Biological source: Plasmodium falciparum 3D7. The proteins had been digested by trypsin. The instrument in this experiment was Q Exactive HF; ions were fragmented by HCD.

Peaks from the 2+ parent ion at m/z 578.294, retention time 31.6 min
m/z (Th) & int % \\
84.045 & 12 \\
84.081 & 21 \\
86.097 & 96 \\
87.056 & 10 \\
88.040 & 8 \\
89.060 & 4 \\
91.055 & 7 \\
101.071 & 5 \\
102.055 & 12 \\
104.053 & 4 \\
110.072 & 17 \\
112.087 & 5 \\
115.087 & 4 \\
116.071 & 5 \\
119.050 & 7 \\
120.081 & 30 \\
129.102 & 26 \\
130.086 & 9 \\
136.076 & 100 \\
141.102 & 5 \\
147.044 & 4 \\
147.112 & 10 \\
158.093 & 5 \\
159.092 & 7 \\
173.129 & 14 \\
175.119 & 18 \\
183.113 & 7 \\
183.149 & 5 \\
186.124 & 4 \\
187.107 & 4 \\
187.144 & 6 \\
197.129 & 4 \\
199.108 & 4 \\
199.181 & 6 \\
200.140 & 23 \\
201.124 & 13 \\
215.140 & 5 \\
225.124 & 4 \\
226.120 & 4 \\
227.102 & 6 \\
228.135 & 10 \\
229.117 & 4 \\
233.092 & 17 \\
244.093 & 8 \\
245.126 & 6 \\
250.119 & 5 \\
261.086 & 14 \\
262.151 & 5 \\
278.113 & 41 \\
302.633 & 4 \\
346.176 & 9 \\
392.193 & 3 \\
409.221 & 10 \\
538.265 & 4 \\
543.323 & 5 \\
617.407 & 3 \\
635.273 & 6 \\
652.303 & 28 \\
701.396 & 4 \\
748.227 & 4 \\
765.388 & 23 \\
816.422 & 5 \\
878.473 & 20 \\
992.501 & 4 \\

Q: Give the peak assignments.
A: 175.119 y1 | 262.151 y2 | 409.221 y3 | 538.265 y4 | 652.303 y5 | 765.388 y6 | 878.473 y7 | 278.113 b2 | 158.093 y1-NH3 | 245.126 y2-NH3 | 392.193 y3-NH3 | 635.273 y5-NH3 | 261.086 b2-NH3 | 250.119 a2 | 200.140 int NL-CO | 228.135 int NL | 244.093 int NE | 84.045 imm(E-H2O) | 86.097 imm(L/I) | 87.056 imm(N) | 102.055 imm(E) | 112.087 imm(R-NH3) | 120.081 imm(F) | 136.076 imm(Y)

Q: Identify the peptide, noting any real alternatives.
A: YNLLNEFSR, probability 99%

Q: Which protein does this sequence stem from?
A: AP-3 complex subunit delta, putative (PF3D7_0808100, C0H4T0), residues 714 to 722.

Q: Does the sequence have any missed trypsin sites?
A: No missed cleavages.

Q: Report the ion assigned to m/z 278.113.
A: The ion at m/z 278.113 is b2, corresponding to the first 2 residues (YN), charge 1+.